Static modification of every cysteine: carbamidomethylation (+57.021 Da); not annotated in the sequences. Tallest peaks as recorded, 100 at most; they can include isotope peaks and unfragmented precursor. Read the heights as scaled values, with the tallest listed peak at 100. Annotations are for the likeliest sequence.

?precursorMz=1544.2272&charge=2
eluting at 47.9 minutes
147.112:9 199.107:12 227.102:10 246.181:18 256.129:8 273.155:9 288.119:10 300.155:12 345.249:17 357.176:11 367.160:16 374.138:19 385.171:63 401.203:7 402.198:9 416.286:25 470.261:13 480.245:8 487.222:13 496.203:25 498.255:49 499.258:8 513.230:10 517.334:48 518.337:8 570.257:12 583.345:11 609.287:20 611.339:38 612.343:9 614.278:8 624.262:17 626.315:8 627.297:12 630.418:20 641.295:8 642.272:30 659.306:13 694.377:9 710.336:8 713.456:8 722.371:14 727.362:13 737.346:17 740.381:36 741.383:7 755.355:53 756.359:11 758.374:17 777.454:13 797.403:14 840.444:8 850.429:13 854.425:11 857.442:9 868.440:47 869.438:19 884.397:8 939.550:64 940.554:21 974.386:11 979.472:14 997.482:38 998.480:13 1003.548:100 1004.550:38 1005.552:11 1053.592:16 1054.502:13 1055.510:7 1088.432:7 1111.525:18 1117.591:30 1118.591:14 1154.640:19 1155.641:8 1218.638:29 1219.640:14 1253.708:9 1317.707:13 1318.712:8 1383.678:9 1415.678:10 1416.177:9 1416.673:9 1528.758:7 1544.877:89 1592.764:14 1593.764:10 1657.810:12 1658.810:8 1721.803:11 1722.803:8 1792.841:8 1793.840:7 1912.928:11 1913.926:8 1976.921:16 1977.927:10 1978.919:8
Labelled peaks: 147.112 -> y1; 246.181 -> y2; 345.249 -> y3; 416.286 -> y4; 517.334 -> y5; 630.418 -> y6; 777.454 -> y7; 1003.548 -> y9; 1117.591 -> y10; 1218.638 -> y11; 1317.707 -> y12; 1592.764 -> y14; 1721.803 -> y15; 1792.841 -> y16; 1976.921 -> y18; 1415.678 -> y27^2; 513.230 -> b6; 642.272 -> b7; 755.355 -> b8; 868.440 -> b9; 997.482 -> b10; 1054.502 -> b11; 1111.525 -> b12; 713.456 -> y7-64; 939.550 -> y9-64; 1053.592 -> y10-64; 1154.640 -> y11-64; 1253.708 -> y12-64; 1528.758 -> y14-64; 1657.810 -> y15-64; 1912.928 -> y18-64; 1383.678 -> y27-64^2; 624.262 -> b7-18; 737.346 -> b8-18; 850.429 -> b9-18; 979.472 -> b10-18; 614.278 -> a7; 727.362 -> a8; 840.444 -> a9; 199.107 -> int PT; 227.102 -> int EP; 256.129 -> int PTG; 288.119 -> int TGE; 300.155 -> int GEL; 357.176 -> int LEGG; 374.138 -> int PEM[Oxidation]; 385.171 -> int EPTG; 401.203 -> int TGEL; 487.222 -> int PEM[Oxidation]I; 498.255 -> int PTGEL; 611.339 -> int PTGELL; 659.306 -> int PEM[Oxidation]ITA; 499.258 -> int PTGEL M+1; 518.337 -> y5 M+1; 612.343 -> int PTGELL M+1; 756.359 -> b8 M+1; 869.438 -> b9 M+1; 940.554 -> y9-64 M+1; 998.480 -> b10 M+1; 1004.550 -> y9 M+1; 1005.552 -> y9 M+2; 1055.510 -> b11 M+1; 1118.591 -> y10 M+1; 1155.641 -> y11-64 M+1; 1219.640 -> y11 M+1; 1318.712 -> y12 M+1; 1416.177 -> y27^2 M+1; 1416.673 -> y27^2 M+2; 1593.764 -> y14 M+1; 1658.810 -> y15-64 M+1; 1722.803 -> y15 M+1; 1793.840 -> y16 M+1; 1913.926 -> y18-64 M+1; 1977.927 -> y18 M+1; 1978.919 -> y18 M+2
First choice: GAEPTGELLEGGPSAECDVTNPEM[Oxidation]ITAVVK
Confidence: almost certain, 99%
PTMs: oxidation on M24; Chemical formula: C129H211N33O50S2; Monoisotopic mass: 3086.4424 Da; Mass error: -0.8 ppm; Intensity explained: 78%; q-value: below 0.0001; Order not fixed by the main ion series: G1-E3, P4-G6, P13-S14, C17-D18, P22-E23

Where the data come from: Sample origin: Prevotella intermedia ATCC 25611 = DSM 20706. Experimental condition: strain: ATCC 25611. Proteolysis was carried out with trypsin. The instrument used was Orbitrap Fusion Lumos.